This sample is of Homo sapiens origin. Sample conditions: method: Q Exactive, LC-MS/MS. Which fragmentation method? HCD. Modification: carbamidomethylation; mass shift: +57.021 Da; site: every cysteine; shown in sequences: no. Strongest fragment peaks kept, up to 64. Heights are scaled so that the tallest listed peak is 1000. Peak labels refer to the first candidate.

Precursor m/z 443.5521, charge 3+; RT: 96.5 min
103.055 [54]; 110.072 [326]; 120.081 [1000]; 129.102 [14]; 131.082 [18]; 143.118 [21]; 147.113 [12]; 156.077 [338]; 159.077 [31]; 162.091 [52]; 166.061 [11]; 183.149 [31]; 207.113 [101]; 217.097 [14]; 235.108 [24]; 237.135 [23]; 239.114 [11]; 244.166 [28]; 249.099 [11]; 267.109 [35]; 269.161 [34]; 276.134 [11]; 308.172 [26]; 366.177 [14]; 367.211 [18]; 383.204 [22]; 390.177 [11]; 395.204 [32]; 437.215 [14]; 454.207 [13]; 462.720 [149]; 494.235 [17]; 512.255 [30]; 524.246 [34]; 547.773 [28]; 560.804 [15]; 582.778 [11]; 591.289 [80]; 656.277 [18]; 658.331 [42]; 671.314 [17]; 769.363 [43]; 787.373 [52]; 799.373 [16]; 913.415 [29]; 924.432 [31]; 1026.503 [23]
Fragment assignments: y1 +H at 156.077; y2 +L at 269.161; y3 +N at 383.204; y5 +FQ at 658.331; y6 +E at 787.373; y7 +H at 924.432; y7^2+ at 462.720; y8^2+ +V at 512.255; y9^2+ +A at 547.773; y10^2+ +S at 591.289; b2 +FS at 235.108; b6 at 671.314; y3-17 at 366.177; y4-17 at 494.235; y6-18 at 769.363; y7-17^2+ at 454.207; y10-17^2+ at 582.778; b2-18 at 217.097; a2 at 207.113; internal SA-28 at 131.082; internal SA at 159.077; internal VH at 237.135; internal HE-28 at 239.114; internal HE-18 at 249.099; internal HE at 267.109; internal FQ at 276.134; internal AVH at 308.172; internal FQN at 390.177; internal SAVH at 395.204; internal AVHE at 437.215; H immonium at 110.072; F immonium at 120.081
Putative peptide: FSAVHEFQNLH
Probability: 99%
Next best: nothing close
Calculated mass: 1327.6309 Da
Precursor mass error: +2.7 ppm
Intensity explained: 87%
Observed mass: 1327.634 Da
Order not shown by the fragments: F7-Q8